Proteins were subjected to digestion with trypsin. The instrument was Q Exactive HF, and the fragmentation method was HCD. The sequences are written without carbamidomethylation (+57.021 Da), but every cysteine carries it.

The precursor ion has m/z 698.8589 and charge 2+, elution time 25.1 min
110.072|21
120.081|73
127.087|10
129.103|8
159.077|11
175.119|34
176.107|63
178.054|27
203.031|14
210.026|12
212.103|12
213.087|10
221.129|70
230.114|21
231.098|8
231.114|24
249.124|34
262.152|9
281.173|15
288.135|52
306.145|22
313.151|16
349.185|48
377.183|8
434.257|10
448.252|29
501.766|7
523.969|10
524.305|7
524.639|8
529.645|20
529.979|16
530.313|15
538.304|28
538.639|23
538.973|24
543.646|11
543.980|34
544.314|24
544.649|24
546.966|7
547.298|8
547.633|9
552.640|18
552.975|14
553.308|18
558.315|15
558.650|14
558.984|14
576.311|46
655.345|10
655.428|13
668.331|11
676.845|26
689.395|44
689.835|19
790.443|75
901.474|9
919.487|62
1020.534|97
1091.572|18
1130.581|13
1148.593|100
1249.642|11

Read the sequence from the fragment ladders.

Neutral mass 1395.703 Da (precursor m/z 698.8589, 2+).

The y series is read from the C-terminus and starts from water plus a proton (19.018):
y1 175.119: +156.101 = R
y2 262.152: +87.033 = S
y3 349.185: +87.033 = S
y4 448.252: +99.067 = V
y5 576.311: +128.059 = Q
y6 689.395: +113.084 = L/I
y7 790.443: +101.048 = T
y8 919.487: +129.044 = E
y9 1020.534: +101.047 = T
y10 1091.572: +71.038 = A
y11 1148.593: +57.021 = G
y12 1249.642: +101.049 = T
Gap from the last y ion to MH+: 147.07 = F

The b ions, taken from the N-terminus, build up from a proton (1.007):
b2 249.124: +248.117 = possibly F + T
b3 306.145: +57.021 = G
b4 377.183: +71.038 = A

The peptide comes out as FTGATETLQVSSR, calculated mass 1395.699 Da. The ladders do not distinguish L from I.

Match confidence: high
Fragment assignments: y1 (175.119); y2 (262.152); y3 (349.185); y4 (448.252); y5 (576.311); y6 (689.395); y7 (790.443); y8 (919.487); y9 (1020.534); y10 (1091.572); y11 (1148.593); y12 (1249.642); b2 (249.124); b3 (306.145); b4 (377.183); y8-H2O (901.474); y9-H2O(2+) (501.766); y11-H2O (1130.581); b2-H2O (231.114); b3-H2O (288.135); a2 (221.129); internal TG (159.077); internal TGA-H2O (212.103); internal TE-H2O (213.087); internal TGA (230.114); internal TE (231.098); F immonium (120.081)